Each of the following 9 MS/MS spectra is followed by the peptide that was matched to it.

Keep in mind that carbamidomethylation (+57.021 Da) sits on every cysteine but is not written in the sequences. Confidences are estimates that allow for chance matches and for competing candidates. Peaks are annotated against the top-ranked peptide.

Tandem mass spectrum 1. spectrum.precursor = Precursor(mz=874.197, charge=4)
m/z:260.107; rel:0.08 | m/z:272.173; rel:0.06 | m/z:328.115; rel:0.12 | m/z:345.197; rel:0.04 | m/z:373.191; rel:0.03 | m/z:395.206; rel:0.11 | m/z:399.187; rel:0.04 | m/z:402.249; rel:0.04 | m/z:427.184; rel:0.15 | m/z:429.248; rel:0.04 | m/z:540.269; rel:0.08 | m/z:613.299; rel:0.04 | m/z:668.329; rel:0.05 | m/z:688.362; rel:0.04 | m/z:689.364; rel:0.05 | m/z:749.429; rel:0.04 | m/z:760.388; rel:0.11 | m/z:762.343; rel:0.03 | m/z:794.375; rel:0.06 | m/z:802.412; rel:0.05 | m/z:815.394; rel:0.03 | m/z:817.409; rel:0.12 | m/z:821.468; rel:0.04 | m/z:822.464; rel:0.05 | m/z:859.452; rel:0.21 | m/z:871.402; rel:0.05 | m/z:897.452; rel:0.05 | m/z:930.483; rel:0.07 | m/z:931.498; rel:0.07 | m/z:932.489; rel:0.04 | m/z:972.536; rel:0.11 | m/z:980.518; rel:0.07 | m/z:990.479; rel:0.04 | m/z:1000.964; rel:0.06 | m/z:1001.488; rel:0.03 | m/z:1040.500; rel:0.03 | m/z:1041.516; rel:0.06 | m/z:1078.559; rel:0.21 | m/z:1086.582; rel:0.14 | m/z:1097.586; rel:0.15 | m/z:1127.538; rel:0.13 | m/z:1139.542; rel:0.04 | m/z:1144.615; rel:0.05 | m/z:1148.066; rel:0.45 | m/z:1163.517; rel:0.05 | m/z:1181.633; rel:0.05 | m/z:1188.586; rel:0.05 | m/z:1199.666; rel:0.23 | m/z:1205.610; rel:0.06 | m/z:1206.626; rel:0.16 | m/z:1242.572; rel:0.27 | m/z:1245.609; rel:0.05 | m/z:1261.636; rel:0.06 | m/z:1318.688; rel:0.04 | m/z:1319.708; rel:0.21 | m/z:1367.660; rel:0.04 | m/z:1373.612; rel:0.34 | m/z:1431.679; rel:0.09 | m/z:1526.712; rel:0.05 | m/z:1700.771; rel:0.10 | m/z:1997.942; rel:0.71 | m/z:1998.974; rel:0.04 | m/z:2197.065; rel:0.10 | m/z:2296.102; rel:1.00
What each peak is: y3 = 395.21, b7 = 760.39, b8 = 859.45, b9 = 972.54, y17-H2O^2 = 990.48, b10 = 1086.58, y20-NH3^2 = 1139.54, y20^2 = 1148.07, b11 = 1199.67, y22^2 = 1261.64, y12 = 1526.71, y14 = 1700.77, y17 = 1997.94
Potential peptides:
- KTDSTQVVINIPSLPSISSPDRLECVFDGYR | highly likely

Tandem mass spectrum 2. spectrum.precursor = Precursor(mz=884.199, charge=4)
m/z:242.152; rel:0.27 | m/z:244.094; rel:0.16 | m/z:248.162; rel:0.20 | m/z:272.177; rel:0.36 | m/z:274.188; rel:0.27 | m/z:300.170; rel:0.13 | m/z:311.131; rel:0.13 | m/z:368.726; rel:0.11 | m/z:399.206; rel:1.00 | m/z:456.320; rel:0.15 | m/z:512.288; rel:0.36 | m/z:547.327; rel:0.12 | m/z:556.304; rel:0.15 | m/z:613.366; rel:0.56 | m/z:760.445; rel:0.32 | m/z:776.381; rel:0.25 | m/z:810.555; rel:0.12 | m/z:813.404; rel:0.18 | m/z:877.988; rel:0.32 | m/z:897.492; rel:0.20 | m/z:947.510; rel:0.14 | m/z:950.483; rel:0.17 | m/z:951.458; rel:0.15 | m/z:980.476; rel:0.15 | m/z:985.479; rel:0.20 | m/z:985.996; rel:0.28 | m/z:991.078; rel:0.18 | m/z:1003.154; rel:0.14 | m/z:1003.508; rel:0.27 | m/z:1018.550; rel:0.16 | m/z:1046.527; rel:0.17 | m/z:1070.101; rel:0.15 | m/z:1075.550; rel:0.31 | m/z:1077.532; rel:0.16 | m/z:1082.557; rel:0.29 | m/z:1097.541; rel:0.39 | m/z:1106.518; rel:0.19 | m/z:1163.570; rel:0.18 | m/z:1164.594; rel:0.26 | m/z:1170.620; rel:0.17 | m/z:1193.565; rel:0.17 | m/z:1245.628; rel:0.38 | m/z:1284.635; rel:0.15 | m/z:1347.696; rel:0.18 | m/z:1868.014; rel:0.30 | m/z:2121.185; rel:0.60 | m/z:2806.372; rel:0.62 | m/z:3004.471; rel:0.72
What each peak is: int. IQ = 242.15, int. GDA = 244.09, int. WI-CO = 272.18, y2 = 274.19, int. WI = 300.17, b3 = 399.21, b4 = 512.29, y5 = 613.37, y6 = 760.45, y7 = 897.49, b8-NH3 = 950.48, y16^2 = 985.48, y18^2 = 1077.53, y9 = 1082.56, y20^2 = 1163.57, y10 = 1245.63, y24-NH3 = 2806.37, y26-H2O = 3004.47
Potential peptides:
- [Acetyl]-AVWIQAQQLQGDALHQMQSLYGQHFPIEVR | highly likely

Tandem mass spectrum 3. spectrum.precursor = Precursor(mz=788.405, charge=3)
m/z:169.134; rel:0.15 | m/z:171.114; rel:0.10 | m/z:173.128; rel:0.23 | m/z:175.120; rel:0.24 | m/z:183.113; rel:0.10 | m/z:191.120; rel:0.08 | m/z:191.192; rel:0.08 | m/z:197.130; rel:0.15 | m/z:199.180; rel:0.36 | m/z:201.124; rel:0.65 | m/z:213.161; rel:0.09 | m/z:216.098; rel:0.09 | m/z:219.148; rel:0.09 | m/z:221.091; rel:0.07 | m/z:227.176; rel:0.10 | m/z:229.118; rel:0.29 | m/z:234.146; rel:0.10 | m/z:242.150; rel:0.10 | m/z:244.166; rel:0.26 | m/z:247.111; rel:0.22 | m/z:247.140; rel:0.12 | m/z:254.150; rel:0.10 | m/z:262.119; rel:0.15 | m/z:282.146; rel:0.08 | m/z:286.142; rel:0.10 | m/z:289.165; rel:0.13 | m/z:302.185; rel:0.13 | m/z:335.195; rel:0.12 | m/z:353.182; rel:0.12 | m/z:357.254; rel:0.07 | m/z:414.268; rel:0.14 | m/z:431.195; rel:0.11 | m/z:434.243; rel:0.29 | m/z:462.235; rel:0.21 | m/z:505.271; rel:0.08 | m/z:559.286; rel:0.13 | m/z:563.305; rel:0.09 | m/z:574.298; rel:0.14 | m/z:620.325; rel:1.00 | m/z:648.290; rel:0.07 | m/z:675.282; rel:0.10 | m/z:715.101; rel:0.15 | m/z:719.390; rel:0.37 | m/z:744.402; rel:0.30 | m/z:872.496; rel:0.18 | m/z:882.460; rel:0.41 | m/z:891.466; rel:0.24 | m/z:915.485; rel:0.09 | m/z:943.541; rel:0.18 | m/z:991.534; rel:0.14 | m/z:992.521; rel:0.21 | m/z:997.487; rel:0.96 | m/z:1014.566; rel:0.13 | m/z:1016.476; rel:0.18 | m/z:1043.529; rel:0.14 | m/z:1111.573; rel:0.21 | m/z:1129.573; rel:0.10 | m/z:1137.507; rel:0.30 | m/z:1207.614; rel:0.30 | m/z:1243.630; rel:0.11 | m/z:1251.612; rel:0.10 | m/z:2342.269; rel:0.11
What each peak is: a2 = 173.13, b2-H2O = 183.11, b2 = 201.12, a3 = 244.17, b3-H2O = 254.15, y3 = 357.25, y4 = 414.27, y5 = 574.30, y7 = 744.40, y8 = 891.47, y9 = 992.52, b10 = 1043.53, y11 = 1207.61, b12 = 1243.63
Potential peptides:
- LSATGEGLQWLSQTFGLCGPLK | highly likely

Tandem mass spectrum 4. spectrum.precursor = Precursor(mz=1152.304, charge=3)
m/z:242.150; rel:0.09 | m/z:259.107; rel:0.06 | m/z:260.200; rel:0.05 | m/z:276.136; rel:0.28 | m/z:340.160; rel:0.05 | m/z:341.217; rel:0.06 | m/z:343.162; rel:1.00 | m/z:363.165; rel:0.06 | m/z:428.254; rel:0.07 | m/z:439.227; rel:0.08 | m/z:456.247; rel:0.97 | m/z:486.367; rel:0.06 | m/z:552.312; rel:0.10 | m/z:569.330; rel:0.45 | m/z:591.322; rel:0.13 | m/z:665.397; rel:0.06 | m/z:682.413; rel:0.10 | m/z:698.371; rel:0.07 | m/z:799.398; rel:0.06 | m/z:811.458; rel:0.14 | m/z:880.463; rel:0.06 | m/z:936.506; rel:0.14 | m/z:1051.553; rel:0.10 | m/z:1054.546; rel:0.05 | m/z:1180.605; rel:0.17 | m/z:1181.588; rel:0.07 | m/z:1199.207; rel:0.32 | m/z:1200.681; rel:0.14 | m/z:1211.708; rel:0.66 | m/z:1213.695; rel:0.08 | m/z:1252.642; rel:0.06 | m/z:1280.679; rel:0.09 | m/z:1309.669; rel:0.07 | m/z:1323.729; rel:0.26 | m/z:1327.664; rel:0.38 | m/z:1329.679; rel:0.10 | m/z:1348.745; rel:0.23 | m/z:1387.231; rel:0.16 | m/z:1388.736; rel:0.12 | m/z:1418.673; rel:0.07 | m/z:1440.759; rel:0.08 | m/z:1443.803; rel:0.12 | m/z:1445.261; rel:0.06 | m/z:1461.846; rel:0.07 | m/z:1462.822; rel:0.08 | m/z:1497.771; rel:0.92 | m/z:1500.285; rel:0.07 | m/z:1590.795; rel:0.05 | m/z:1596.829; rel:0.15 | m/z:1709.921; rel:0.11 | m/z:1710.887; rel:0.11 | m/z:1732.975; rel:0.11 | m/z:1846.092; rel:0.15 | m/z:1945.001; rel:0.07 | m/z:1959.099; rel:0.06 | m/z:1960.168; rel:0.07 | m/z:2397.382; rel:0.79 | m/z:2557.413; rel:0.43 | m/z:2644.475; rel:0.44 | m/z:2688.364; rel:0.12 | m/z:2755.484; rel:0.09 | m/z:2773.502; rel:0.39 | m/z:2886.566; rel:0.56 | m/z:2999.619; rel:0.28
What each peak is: int. QI = 242.15, y2 = 260.20, int. PNQ = 340.16, int. VQI = 341.22, b3 = 343.16, a4 = 428.25, b4-NH3 = 439.23, b4 = 456.25, y4 = 486.37, b5-NH3 = 552.31, b5 = 569.33, b6-NH3 = 665.40, b6 = 682.41, b7 = 811.46, b8-H2O = 880.46, y22^2 = 1199.21, y11 = 1211.71, y12 = 1348.75, y25^2 = 1387.23, y26^2 = 1443.80, y13 = 1461.85, y16 = 1732.98, y17 = 1846.09, y22 = 2397.38, y23 = 2557.41, y24 = 2644.48, y25-H2O = 2755.48, y25 = 2773.50, y26 = 2886.57, y27 = 2999.62
Potential peptides:
- DVQIILESCPNQVILGTILHPNGNITELLLK | highly likely

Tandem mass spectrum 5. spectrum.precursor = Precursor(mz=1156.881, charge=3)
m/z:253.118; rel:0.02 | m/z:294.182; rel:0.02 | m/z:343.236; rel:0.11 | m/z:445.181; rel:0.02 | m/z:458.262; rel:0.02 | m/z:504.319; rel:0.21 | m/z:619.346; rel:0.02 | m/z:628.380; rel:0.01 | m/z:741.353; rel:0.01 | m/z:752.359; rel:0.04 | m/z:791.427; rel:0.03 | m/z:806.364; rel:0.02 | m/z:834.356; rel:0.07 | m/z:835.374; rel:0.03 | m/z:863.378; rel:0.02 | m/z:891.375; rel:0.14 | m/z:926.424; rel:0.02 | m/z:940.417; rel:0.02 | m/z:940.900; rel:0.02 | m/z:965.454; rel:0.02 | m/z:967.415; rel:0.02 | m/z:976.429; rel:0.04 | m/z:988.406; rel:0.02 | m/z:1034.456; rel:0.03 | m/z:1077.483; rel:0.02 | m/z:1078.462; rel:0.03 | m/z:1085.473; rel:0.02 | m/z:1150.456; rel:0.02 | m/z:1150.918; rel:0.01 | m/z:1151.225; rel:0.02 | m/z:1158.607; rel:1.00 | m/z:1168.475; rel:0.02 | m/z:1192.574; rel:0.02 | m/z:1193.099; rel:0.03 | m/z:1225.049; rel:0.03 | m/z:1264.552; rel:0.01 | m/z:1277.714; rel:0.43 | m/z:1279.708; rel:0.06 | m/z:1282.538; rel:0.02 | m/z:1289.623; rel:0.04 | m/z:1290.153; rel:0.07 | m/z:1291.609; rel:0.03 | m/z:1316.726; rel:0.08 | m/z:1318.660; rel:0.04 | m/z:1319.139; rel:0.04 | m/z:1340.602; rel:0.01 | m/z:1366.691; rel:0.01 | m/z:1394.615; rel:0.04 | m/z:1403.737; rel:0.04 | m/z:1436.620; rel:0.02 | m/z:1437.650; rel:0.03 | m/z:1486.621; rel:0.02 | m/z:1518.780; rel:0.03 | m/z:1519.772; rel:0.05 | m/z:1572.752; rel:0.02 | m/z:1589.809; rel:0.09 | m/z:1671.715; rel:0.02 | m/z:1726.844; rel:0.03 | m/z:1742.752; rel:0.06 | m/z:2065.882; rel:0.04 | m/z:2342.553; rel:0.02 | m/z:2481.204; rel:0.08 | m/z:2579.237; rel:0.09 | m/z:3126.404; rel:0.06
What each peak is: y3 = 343.24, y4 = 458.26, y7 = 791.43, b8 = 834.36, b17-NH3^2 = 863.38, b9 = 891.38, b18^2 = 940.42, b19-NH3^2 = 967.42, b11 = 1085.47, precursor-NH3^3 = 1151.23, y22^2 = 1192.57, y24^2 = 1289.62, y12 = 1316.73, b14 = 1394.62, y13 = 1403.74, y14 = 1518.78, y14 iso1 = 1519.77, y15 = 1589.81, b16 = 1671.72, b17 = 1742.75, b20 = 2065.88, y23 = 2481.20, b30 = 3126.40
Potential peptides:
- YGGAQYGHGPPPPDYNAHADSPVVMVYGLDPVK | highly likely

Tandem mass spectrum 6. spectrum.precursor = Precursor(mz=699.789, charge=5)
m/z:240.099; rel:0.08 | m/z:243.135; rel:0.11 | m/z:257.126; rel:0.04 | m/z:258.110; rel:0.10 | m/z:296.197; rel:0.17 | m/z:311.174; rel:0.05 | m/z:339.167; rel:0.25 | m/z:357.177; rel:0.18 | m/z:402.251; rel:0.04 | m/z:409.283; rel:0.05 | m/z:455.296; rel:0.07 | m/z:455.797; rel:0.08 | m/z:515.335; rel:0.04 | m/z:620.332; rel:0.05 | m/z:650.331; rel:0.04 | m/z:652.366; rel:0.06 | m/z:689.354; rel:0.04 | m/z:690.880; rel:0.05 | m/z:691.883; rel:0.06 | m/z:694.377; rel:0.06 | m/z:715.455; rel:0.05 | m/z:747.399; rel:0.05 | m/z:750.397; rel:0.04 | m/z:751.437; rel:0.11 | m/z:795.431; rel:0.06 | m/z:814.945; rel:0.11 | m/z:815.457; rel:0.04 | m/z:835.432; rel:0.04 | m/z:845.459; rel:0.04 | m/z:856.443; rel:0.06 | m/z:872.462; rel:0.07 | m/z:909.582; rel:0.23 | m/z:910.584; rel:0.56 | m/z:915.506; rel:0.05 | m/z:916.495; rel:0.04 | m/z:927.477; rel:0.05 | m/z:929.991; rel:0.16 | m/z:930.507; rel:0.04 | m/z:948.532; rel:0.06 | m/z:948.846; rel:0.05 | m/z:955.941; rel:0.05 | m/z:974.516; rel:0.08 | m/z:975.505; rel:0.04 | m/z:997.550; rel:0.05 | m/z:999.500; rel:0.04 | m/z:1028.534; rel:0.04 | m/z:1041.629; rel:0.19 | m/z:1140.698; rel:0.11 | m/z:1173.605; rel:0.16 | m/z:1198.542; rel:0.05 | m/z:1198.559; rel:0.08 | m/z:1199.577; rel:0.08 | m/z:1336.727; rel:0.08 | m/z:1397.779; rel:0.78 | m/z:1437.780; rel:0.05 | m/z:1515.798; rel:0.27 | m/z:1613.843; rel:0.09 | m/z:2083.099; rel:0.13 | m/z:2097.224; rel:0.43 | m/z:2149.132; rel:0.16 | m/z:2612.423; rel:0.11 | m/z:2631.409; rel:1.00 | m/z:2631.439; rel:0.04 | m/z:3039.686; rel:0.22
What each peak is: int. PVV = 296.20, int. PVVI = 409.28, y10^2 = 620.33, b7 = 652.37, y6 = 747.40, b8 = 751.44, y22^3 = 845.46, y24^3 = 915.51, y25^3 = 948.53, y8 = 997.55, y11 = 1336.73, y12 = 1437.78, y18 = 2149.13, y23 = 2631.41, y27 = 3039.69
Potential peptides:
- LGVGEPVVIPGTVKPEDKLETPEIHLDSELRK | highly likely

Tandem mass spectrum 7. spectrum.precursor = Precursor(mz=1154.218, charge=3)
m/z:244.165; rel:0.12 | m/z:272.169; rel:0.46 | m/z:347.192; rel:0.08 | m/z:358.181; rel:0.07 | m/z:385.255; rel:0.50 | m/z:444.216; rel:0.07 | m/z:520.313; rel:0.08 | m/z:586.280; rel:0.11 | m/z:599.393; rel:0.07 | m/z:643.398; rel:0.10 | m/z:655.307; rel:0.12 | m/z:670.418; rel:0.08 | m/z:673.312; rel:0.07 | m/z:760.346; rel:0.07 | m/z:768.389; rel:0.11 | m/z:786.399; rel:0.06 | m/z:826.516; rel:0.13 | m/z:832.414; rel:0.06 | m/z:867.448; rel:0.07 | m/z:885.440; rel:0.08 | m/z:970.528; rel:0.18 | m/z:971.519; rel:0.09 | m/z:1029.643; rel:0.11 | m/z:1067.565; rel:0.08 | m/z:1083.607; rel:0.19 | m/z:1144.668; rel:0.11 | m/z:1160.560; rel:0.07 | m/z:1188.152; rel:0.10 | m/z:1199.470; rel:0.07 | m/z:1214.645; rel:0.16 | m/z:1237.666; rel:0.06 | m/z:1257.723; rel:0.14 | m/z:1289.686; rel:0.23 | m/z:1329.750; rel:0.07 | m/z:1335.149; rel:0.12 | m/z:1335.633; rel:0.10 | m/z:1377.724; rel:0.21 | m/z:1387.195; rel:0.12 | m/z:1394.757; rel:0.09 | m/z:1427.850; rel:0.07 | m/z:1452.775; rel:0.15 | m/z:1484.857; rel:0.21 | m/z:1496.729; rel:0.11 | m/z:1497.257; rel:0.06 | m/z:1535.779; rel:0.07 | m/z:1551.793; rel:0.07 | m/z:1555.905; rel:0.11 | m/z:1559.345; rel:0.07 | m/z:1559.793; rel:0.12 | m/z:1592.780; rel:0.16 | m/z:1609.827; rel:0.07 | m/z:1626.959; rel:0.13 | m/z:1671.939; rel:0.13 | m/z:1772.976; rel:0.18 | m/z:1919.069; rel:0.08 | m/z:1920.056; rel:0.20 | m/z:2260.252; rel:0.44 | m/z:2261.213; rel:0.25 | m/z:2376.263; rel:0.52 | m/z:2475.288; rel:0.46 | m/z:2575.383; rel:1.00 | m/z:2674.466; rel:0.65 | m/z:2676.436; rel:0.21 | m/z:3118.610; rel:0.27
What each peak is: y2 = 272.17, y3 = 385.26, y5 = 599.39, y6 = 670.42, y14^2 = 768.39, y16^2 = 832.41, y9 = 970.53, y10 = 1083.61, b9 = 1199.47, y11 = 1214.65, y12 = 1377.72, y14 = 1535.78, y15 = 1592.78
Potential peptides:
- AFQM[Oxidation]DYYYTPLM[Oxidation]IGAAGSAYMINDAATILPR | highly likely

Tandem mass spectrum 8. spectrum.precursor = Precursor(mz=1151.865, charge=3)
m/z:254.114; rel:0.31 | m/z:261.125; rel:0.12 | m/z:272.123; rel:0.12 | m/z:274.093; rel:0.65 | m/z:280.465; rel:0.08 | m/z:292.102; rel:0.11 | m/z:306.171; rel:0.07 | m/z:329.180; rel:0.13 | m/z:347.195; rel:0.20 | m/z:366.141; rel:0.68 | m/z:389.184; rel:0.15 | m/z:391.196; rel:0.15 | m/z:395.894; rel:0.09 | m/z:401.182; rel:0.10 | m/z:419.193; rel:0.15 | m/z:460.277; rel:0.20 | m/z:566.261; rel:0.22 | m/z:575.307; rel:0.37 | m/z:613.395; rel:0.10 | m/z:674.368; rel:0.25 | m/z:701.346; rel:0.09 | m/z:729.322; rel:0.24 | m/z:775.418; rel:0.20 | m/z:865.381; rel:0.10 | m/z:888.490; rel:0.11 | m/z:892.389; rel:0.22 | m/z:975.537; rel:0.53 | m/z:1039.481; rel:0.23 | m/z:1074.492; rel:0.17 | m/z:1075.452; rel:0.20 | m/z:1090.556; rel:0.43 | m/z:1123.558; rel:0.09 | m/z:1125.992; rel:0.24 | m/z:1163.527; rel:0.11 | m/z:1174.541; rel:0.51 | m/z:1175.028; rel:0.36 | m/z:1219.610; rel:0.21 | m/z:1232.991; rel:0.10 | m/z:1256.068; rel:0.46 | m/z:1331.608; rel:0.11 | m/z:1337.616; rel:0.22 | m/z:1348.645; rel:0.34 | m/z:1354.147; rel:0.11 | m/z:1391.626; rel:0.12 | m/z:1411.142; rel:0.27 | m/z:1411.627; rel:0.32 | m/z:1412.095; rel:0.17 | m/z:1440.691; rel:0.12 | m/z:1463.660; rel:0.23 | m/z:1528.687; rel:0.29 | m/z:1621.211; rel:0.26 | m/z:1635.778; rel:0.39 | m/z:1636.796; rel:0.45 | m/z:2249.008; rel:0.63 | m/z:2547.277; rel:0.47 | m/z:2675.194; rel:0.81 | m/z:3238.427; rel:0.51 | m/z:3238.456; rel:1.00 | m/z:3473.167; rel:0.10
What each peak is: int. PSS-H2O = 254.11, int. PSS = 272.12, y3-H2O = 329.18, y3 = 347.20, int. PSSF = 419.19, y4 = 460.28, int. PSSFF = 566.26, y5 = 575.31, y6 = 674.37, int. PSSFFY = 729.32, y7 = 775.42, y8 = 888.49, y9 = 975.54, y10 = 1090.56, y21^2 = 1174.54, y11 = 1219.61, y22^2 = 1256.07, y12-NH3 = 1331.61, y23^2 = 1337.62, y12 = 1348.65, y24^2 = 1411.14, y13 = 1463.66, y20 = 2249.01
Potential peptides:
- LTPSSFFYYVGDNKQENDEEDSLTVDIEAK | almost certain

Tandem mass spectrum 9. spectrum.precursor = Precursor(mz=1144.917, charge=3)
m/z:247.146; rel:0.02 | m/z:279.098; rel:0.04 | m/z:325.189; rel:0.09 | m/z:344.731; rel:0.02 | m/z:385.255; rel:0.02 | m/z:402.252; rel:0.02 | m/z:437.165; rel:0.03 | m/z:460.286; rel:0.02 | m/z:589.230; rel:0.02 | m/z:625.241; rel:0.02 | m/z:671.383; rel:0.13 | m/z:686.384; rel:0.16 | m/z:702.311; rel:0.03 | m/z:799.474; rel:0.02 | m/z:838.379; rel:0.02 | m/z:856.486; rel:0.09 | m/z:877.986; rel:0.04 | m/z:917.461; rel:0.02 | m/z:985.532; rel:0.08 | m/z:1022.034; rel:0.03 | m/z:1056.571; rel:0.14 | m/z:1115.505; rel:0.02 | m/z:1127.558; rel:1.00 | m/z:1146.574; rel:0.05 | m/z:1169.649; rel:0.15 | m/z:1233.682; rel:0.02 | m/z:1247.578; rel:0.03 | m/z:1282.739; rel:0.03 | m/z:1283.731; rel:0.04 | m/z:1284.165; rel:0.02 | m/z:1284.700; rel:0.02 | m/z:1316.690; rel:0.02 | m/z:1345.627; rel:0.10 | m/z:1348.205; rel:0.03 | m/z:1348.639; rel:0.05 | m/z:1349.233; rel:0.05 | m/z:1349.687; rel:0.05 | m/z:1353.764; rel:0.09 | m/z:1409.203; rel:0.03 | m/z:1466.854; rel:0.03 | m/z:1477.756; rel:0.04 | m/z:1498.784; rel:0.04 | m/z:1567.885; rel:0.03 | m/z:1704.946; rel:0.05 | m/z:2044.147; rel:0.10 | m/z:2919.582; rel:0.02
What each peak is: b4 = 437.17, y4 = 460.29, b6 = 625.24, y6 = 686.38, y7 = 799.47, y8 = 856.49, y9 = 985.53, y10 = 1056.57, y11 = 1169.65, y12 = 1282.74, y24^2 = 1348.21, y13 = 1353.76, y14 = 1466.85, y27^2 = 1498.78, y15 = 1567.89, y16 = 1704.95
Potential peptides:
- SAYDSTIETM[Oxidation]QFPQIHTIAIIAEGIPEALTR | almost certain

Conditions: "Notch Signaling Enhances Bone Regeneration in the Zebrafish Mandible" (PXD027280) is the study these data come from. Species: Danio rerio. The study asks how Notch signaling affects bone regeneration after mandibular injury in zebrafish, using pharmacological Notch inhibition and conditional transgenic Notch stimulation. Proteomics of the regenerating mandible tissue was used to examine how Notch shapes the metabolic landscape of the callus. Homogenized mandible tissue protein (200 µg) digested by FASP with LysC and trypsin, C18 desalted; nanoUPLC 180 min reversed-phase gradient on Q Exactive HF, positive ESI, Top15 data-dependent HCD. Protease used: trypsin. Spectra were acquired on Q Exactive HF. Note that fragments of known charge are reported as if singly charged.